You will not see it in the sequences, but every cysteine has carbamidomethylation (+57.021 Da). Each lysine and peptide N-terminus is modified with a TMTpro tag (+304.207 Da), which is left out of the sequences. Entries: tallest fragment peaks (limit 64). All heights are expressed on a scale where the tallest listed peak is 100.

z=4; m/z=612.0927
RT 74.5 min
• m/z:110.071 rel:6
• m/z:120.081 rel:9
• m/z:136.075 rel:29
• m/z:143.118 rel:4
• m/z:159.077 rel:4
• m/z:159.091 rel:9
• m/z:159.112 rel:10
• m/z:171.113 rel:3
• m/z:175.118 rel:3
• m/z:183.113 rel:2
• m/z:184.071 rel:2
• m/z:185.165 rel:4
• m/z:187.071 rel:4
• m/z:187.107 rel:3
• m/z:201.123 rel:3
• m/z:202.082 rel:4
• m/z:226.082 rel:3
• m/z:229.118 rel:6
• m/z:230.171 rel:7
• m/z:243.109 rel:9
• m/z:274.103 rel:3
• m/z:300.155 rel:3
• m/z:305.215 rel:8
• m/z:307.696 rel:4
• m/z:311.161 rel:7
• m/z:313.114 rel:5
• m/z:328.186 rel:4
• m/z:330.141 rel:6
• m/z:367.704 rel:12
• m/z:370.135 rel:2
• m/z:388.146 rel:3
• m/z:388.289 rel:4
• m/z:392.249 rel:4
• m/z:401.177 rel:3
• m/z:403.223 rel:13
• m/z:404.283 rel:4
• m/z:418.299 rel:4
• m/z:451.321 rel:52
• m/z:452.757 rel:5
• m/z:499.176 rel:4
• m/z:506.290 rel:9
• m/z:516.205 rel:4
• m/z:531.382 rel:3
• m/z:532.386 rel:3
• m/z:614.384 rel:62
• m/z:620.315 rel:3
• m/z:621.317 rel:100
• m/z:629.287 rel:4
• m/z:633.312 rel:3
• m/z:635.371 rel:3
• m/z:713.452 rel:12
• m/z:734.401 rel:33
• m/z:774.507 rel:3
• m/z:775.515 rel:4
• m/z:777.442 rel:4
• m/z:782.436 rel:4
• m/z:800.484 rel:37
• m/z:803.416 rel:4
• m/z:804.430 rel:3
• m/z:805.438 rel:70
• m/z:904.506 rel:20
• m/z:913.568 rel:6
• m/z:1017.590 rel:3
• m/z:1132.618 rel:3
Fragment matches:
mz,ion
451.321,y1
614.384,y2
307.696,y2^2+
713.452,y3
800.484,y4
913.568,y5
392.249,b1
506.290,b2
621.317,b3
734.401,b4
805.438,b5
904.506,b6
1017.590,b7
1132.618,b8
777.442,a5
143.118,internal AV-CO
159.077,internal AS
159.112,internal SV-CO
171.113,internal AV
183.113,internal IS-H2O
184.071,internal SN-H2O
187.071,internal DA
187.107,internal SV
201.123,internal IS
202.082,internal SN
229.118,internal DL
243.109,internal NQ
274.103,internal DAS
300.155,internal DLA
328.186,internal VLD
330.141,internal SNQ
388.146,internal DASN
401.177,internal ASNQ
136.075,immonium Y
305.215,whole tag
Candidate peptides:
1) SNDLAVLDASNQISVYK, probability 99%
PTMs: only the fixed ones | Calculated monoisotopic mass: 2444.3408 Da | Precursor mass error: +0.4 ppm | Explained intensity: 79% | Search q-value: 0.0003 | Organism: Homo sapiens

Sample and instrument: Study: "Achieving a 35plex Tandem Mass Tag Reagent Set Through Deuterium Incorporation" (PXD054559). The sample comes from Homo sapiens. Experimental condition: material: cells. Proteins were digested with trypsin. Fragmentation type: HCD.